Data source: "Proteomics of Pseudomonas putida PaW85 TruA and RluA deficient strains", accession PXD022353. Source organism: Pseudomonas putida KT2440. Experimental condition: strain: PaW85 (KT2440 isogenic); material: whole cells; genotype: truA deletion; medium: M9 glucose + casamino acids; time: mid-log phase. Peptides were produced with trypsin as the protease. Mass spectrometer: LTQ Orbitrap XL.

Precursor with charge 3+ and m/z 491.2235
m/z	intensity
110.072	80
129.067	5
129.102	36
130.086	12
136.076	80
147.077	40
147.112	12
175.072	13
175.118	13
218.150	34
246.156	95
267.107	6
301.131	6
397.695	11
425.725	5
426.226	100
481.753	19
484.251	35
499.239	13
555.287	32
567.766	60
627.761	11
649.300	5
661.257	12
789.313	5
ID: SSYHADQQAHEAK
Assignment confidence: 99%
Modified residues: none
Elemental formula: C61H90N20O23
Mass error: -0.1 ppm
Intensity explained: 68%
Backbone bonds with an ion: 9 of 12
Protein match: Lipoyl synthase (lipA, Q88DM5)
Residues: 323-335
Taxon: Pseudomonas putida
Residues whose order the peaks leave open: A5-D6, H10-E11
Fragment assignments: 147.112 is y_1, 218.150 is y_2, 484.251 is y_4, 555.287 is y_5, 499.239 is y_9(2+), 567.766 is y_10(2+), 649.300 is y_11(2+), 175.072 is b_2, 661.257 is b_6, 789.313 is b_7, 627.761 is b_11(2+), 129.102 is y_1-18, 130.086 is y_1-17, 397.695 is y_7-17(2+), 147.077 is a_2, 267.107 is int HE, 301.131 is int YH, 110.072 is H immonium, 136.076 is Y immonium